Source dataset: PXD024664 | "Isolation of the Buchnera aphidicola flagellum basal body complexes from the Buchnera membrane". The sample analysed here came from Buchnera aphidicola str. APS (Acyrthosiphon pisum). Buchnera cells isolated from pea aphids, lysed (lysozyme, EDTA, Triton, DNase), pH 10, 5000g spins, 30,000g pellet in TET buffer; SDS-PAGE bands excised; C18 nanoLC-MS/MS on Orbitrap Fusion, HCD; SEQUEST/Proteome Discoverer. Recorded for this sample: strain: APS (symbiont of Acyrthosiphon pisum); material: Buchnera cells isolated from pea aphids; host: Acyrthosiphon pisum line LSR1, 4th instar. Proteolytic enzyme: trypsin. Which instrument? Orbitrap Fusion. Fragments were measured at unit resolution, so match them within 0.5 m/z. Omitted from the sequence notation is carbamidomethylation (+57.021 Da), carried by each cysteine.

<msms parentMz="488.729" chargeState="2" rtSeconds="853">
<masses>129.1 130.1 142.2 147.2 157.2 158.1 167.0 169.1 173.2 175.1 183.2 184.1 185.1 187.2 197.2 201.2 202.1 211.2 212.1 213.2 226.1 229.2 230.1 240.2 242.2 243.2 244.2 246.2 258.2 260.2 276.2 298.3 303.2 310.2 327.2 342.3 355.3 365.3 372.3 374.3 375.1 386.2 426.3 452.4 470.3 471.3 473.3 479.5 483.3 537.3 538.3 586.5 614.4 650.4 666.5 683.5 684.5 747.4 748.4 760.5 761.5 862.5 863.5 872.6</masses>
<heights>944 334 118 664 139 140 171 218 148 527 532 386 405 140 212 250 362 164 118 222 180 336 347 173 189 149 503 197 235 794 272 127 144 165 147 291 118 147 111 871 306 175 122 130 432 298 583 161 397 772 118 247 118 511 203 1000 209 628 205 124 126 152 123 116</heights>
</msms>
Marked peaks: 175.1 = y1; 303.2 = y2; 537.3 = y4; 650.4 = y5; 747.4 = y6; 374.3 = y6 2+; 862.5 = y7; 230.1 = b2; 327.2 = b3; 157.2 = y1-H2O; 158.1 = y1-NH3; 213.2 = b2-NH3; 202.1 = a2; 538.3 = y4 isotope; 748.4 = y6 isotope
Peptide candidates: {"NDPLSM(ox)QR": "99%"}
PTMs: oxidation on M6; Calculated mass: 975.4444 Da; Cleavages seen: 6 of 7